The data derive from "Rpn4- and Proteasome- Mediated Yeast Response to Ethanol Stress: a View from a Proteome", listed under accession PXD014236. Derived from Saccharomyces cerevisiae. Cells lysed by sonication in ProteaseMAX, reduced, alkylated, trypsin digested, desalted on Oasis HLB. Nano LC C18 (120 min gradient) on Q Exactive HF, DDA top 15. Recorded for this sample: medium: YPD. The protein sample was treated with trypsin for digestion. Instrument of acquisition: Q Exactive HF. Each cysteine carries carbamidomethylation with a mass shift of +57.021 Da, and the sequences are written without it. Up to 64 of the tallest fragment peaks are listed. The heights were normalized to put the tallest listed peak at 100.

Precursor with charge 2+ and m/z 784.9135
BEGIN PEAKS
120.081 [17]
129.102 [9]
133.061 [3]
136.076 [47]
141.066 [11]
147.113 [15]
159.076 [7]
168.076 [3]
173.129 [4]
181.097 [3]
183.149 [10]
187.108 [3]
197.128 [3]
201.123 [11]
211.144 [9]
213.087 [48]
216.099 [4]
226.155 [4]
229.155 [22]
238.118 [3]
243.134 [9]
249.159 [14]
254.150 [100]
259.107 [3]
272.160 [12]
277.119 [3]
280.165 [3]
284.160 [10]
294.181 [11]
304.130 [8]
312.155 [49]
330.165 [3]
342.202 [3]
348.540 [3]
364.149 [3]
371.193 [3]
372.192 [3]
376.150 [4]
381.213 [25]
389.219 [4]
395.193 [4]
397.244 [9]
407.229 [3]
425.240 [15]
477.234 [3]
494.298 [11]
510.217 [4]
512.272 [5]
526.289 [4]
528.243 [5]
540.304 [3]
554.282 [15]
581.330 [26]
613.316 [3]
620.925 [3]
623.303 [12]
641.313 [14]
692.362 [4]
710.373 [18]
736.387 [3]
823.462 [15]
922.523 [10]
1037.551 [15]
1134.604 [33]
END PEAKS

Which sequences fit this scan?
GTLYPDVIESISFK [confident]

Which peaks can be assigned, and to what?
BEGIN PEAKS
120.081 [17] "immonium F"
129.102 [9] "y1-H2O"
133.061 [3] "unknown"
136.076 [47] "immonium Y"
141.066 [11] "b2-H2O"
147.113 [15] "y1"
159.076 [7] "b2"
168.076 [3] "unknown"
173.129 [4] "SI-CO internal"
181.097 [3] "unknown"
183.149 [10] "unknown"
187.108 [3] "unknown"
197.128 [3] "unknown"
201.123 [11] "SI internal"
211.144 [9] "unknown"
213.087 [48] "PD internal"
216.099 [4] "unknown"
226.155 [4] "unknown"
229.155 [22] "unknown"
238.118 [3] "unknown"
243.134 [9] "IE internal"
249.159 [14] "unknown"
254.150 [100] "b3-H2O"
259.107 [3] "unknown"
272.160 [12] "b3"
277.119 [3] "unknown"
280.165 [3] "unknown"
284.160 [10] "unknown"
294.181 [11] "y2"
304.130 [8] "unknown"
312.155 [49] "PDV internal"
330.165 [3] "IES internal"
342.202 [3] "VIE internal"
348.540 [3] "unknown"
364.149 [3] "unknown"
371.193 [3] "unknown"
372.192 [3] "unknown"
376.150 [4] "YPD internal"
381.213 [25] "y3"
389.219 [4] "unknown"
395.193 [4] "unknown"
397.244 [9] "unknown"
407.229 [3] "unknown"
425.240 [15] "PDVI internal"
477.234 [3] "unknown"
494.298 [11] "y4"
510.217 [4] "unknown"
512.272 [5] "unknown"
526.289 [4] "unknown"
528.243 [5] "unknown"
540.304 [3] "unknown"
554.282 [15] "PDVIE internal"
581.330 [26] "y5"
613.316 [3] "unknown"
620.925 [3] "unknown"
623.303 [12] "unknown"
641.313 [14] "PDVIES internal"
692.362 [4] "y6-H2O"
710.373 [18] "y6"
736.387 [3] "unknown"
823.462 [15] "y7"
922.523 [10] "y8"
1037.551 [15] "y9"
1134.604 [33] "y10"
END PEAKS

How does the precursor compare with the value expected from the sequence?
The m/z should be 784.9140 in theory, so the error is -0.6 ppm.

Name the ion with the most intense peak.
The ion b3-H2O gives the peak at m/z 254.150; it corresponds to the first 3 residues (GTL), charge 1+ after loss of water.

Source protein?
GMP synthase [glutamine-hydrolyzing] (GUA1, P38625), residues 336 to 349.

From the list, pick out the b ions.
b2 and b3.